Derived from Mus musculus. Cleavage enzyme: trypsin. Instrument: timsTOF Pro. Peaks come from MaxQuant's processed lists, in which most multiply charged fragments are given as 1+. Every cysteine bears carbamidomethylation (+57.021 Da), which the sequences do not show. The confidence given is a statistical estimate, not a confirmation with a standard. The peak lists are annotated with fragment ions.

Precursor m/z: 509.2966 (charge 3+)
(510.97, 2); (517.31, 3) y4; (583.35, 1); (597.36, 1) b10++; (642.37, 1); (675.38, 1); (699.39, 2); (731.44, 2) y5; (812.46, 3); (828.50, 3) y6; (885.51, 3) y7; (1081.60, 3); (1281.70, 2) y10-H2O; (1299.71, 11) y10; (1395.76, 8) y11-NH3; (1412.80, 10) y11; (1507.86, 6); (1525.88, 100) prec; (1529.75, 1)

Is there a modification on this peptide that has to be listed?
Yes, record hydroxyisobutyrylation on K8.

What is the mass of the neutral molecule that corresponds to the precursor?
1524.868 Da, which is the difference m/z − 1.00728 multiplied by 3.

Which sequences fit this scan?
ILREEGPK(+86.04)ALWK
Chance of being right: 0.90

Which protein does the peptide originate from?
Electrogenic aspartate/glutamate antiporter SLC25A13, mitochondrial (Slc25a13, Q9QXX4), residues 570 to 581.